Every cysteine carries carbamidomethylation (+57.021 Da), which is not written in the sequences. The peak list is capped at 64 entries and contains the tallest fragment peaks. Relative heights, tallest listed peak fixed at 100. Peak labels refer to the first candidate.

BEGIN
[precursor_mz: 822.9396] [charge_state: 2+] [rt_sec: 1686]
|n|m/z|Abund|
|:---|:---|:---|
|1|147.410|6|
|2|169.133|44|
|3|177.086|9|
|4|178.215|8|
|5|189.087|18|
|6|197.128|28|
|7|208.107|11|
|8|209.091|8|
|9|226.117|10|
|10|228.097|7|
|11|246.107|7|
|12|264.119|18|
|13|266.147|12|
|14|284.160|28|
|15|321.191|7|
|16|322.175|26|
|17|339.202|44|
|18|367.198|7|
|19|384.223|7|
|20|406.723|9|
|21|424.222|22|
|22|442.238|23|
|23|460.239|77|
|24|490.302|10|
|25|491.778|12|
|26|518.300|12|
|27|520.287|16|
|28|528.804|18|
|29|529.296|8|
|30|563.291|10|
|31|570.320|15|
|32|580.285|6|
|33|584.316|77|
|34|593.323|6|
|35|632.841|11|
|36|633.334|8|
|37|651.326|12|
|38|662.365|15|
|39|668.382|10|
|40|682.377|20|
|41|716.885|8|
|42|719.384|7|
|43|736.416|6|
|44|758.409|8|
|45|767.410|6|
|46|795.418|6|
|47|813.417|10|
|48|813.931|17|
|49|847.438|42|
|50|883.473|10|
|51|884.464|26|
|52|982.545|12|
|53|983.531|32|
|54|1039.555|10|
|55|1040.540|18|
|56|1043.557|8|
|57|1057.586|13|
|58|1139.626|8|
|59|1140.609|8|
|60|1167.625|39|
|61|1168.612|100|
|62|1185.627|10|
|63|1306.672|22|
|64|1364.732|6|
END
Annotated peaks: 177.086 y2; 264.119 y3; 460.239 y5; 1306.672 y14; 226.117 b2; 339.202 b3; 1057.586 b11; 529.296 b11²⁺; 1185.627 b12; 593.323 b12²⁺; 246.107 y3-H2O; 442.238 y5-H2O; 208.107 b2-H2O; 209.091 b2-NH3; 321.191 b3-H2O; 322.175 b3-NH3; 518.300 b5-NH3; 813.417 b8-NH3; 406.723 b8-H2O²⁺; 883.473 b9-H2O; 884.464 b9-NH3; 982.545 b10-H2O; 983.531 b10-NH3; 491.778 b10-H2O²⁺; 1040.540 b11-NH3; 520.287 b11-H2O²⁺; 1167.625 b12-H2O; 1168.612 b12-NH3; 584.316 b12-H2O²⁺; 632.841 b13-H2O²⁺; 633.334 b13-NH3²⁺; 1364.732 b14-NH3; 682.377 b14-H2O²⁺; 813.931 prec-H2O²⁺; 169.133 internal PV-CO; 189.087 internal ST; 197.128 internal PV; 266.147 internal PVS-H2O; 284.160 internal PVS; 563.291 internal PVASHA
Peptide: QPIPVASHAVGQPVSTG 90%
Mods: none
Theoretical neutral mass: 1643.8631 Da
Mass error: +0.9 ppm
Intensity explained: 77%
Bond coverage: 6 of 16
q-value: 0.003
Observed mass: 1643.865 Da
Peptide ends: one end was not made by the enzyme
Order not fixed by the main ion series: Q1-P2, P4-G11, P13-V14, T16-G17

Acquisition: Recorded for this sample: run type: standard; material: synthetic tryptic peptide pool. Fragmentation by HCD; spectra measured on Orbitrap Fusion ETD. Sample: chemically synthesised peptides.